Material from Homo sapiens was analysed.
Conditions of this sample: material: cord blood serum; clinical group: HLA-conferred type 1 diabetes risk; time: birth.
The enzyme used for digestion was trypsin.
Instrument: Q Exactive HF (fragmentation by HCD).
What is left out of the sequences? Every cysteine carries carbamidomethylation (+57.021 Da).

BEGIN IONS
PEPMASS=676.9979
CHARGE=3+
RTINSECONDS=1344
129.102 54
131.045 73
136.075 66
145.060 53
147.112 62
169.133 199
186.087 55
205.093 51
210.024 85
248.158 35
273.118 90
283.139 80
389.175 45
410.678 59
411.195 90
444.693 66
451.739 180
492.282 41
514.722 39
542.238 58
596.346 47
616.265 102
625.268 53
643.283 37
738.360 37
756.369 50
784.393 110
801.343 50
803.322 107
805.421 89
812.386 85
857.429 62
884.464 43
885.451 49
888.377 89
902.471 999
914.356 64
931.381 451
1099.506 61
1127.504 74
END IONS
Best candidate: (carb)-SGQSEDRQPVPGQQMTLK (50%)
Neutral mass: 2027.972 Da
Fragment assignments: 147.112 (y1), 492.282 (y4), 805.421 (y7), 902.471 (y8), 451.739 (y8 2+), 857.429 (y15 2+), 131.045 (b1), 803.322 (b7), 931.381 (b8), 514.722 (b9 2+), 1127.504 (b10), 129.102 (y1-H2O), 884.464 (y8-H2O), 885.451 (y8-NH3), 914.356 (b8-NH3), 1099.506 (a10), 186.087 (int GQ), 273.118 (int GQS), 283.139 (int PGQ), 411.195 (int PGQQ), 542.238 (int PGQQM), 643.283 (int PGQQMT)